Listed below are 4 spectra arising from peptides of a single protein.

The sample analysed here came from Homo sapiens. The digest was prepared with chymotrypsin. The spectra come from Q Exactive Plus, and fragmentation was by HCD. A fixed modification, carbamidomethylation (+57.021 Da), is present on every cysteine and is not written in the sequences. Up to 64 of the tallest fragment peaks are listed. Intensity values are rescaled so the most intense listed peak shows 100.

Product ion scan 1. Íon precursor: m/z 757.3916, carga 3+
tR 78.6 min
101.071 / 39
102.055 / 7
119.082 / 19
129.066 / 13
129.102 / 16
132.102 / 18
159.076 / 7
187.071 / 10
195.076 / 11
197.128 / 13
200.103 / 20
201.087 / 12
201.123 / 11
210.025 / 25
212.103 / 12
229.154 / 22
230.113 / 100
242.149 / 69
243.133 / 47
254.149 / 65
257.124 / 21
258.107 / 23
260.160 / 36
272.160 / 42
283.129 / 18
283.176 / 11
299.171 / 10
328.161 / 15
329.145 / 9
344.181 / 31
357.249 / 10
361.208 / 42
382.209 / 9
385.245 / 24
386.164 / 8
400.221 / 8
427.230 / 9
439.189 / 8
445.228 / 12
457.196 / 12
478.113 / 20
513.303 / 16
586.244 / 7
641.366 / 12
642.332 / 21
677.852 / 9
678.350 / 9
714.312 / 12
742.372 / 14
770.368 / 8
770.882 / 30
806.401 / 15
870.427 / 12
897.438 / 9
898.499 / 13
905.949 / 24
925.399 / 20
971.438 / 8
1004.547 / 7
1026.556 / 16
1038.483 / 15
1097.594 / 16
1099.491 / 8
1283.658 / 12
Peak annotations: [(132.102, "y1"), (260.160, "y2"), (361.208, "y3"), (159.076, "b2"), (272.160, "b3"), (385.245, "b4"), (513.303, "b5"), (641.366, "b6"), (898.499, "b8"), (1026.556, "b9"), (1097.594, "b10"), (1283.658, "b12"), (642.332, "b12++"), (677.852, "b13++"), (742.372, "b14++"), (770.882, "b15++"), (806.401, "b16++"), (870.427, "b17++"), (905.949, "b18++"), (242.149, "y2-H2O"), (243.133, "y2-NH3"), (344.181, "y3-NH3"), (254.149, "b3-H2O"), (897.438, "b18-NH3++"), (357.249, "a4"), (129.066, "int AG"), (187.071, "int GE"), (200.103, "int QA"), (201.087, "int EA"), (201.123, "int SI"), (212.103, "int TQ-H2O"), (230.113, "int TQ"), (257.124, "int QQ"), (258.107, "int EQ"), (299.171, "int QAV"), (328.161, "int GAQA"), (329.145, "int EQA"), (386.164, "int EQAG"), (400.221, "int QAVT"), (101.071, "Q immonium"), (102.055, "E immonium"), (678.350, "b13++ isotope")]
Rank 1: ASILQQKEQAGEAEGAQAVTQL
Reliability: very strong, 99%

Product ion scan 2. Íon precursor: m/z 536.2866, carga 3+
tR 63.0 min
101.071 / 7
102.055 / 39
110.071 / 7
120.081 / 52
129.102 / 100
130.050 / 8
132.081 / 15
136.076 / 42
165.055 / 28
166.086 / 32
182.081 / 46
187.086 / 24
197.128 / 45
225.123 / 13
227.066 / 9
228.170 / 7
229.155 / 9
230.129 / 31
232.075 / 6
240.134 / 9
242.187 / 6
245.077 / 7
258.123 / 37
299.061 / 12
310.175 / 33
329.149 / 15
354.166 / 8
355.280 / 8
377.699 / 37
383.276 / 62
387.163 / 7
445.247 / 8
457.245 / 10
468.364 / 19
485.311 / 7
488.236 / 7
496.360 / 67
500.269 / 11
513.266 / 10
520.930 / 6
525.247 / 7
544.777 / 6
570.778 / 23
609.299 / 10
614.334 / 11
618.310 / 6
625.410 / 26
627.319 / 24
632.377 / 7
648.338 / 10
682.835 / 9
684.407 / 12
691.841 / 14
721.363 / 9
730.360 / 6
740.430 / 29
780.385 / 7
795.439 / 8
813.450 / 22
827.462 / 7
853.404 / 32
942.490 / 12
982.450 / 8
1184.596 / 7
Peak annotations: [(182.081, "y1"), (310.175, "y2"), (780.385, "y6"), (982.450, "y8"), (383.276, "b3"), (496.360, "b4"), (625.410, "b5"), (740.430, "b6"), (827.462, "b7"), (942.490, "b8"), (1184.596, "b10"), (648.338, "y5-NH3"), (355.280, "a3"), (468.364, "a4"), (101.071, "Q immonium"), (102.055, "E immonium"), (136.076, "Y immonium")]
Rank 1: RILIEDSDQNLKY
Reliability: very strong, 99%

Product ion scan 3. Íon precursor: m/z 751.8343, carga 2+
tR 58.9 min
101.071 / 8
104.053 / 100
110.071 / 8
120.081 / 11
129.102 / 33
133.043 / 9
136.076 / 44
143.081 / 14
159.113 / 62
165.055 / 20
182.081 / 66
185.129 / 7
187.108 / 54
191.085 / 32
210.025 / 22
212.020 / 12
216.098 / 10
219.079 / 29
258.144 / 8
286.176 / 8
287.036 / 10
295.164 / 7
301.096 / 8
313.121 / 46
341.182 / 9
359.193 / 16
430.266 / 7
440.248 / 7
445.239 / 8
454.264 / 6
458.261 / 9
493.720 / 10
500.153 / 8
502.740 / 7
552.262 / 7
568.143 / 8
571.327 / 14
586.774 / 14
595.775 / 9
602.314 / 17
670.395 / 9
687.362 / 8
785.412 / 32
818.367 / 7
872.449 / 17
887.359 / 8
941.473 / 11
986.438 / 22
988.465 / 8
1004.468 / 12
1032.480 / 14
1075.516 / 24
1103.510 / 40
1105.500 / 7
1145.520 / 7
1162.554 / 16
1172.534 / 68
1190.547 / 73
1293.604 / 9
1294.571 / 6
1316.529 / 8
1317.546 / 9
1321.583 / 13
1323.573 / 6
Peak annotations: [(182.081, "y1"), (313.121, "y2"), (187.108, "b2"), (286.176, "b3"), (571.327, "b5"), (670.395, "b6"), (785.412, "b7"), (872.449, "b8"), (1032.480, "b9"), (1103.510, "b10"), (552.262, "b10++"), (1190.547, "b11"), (595.775, "b11++"), (1321.583, "b12"), (1172.534, "b11-H2O"), (586.774, "b11-H2O++"), (159.113, "a2"), (1075.516, "a10"), (1162.554, "a11"), (191.085, "int SM-CO"), (219.079, "int SM"), (104.053, "M immonium"), (133.043, "C(cam) immonium"), (136.076, "Y immonium")]
Rank 1: SVVERVDSCASMY
Reliability: very strong, 99%

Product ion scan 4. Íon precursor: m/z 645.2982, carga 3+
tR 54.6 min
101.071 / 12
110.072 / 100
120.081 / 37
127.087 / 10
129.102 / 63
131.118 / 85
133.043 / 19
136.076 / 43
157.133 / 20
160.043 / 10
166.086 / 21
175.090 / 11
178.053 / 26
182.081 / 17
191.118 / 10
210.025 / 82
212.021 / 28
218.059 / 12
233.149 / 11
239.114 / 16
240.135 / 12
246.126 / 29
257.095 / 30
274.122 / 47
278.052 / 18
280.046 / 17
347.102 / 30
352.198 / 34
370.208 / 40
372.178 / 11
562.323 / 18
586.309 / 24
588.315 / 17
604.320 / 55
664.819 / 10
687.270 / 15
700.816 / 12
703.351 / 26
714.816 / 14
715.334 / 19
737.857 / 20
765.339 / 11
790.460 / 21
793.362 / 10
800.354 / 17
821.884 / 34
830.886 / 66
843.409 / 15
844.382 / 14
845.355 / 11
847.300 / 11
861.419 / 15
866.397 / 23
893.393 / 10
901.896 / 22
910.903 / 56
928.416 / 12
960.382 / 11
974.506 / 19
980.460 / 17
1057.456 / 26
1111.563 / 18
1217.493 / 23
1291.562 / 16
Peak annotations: [(233.149, "y2"), (370.208, "y3"), (604.320, "y5"), (861.419, "y7"), (974.506, "y8"), (1111.563, "y9"), (737.857, "y12++"), (830.886, "y14++"), (910.903, "y15++"), (274.122, "b2"), (960.382, "b8"), (901.896, "b15++"), (352.198, "y3-H2O"), (586.309, "y5-H2O"), (843.409, "y7-H2O"), (821.884, "y14-H2O++"), (893.393, "b15-NH3++"), (246.126, "a2"), (218.059, "int CG"), (239.114, "int HT"), (347.102, "int CGE"), (372.178, "int PHH"), (101.071, "Q immonium"), (110.072, "H immonium"), (120.081, "F immonium"), (133.043, "C(cam) immonium")]
Rank 1: ICGEFSEHLQEPHHTL
Reliability: very strong, 99%

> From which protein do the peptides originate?
AP-3 complex subunit delta-1 (AP3D1, O14617).

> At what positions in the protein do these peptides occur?
RILIEDSDQNLKY (309-321), ICGEFSEHLQEPHHTL (488-503), ASILQQKEQAGEAEGAQAVTQL (531-552), SVVERVDSCASMY (1095-1107).

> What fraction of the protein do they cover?
In residues: 64 of 1153, or 6%.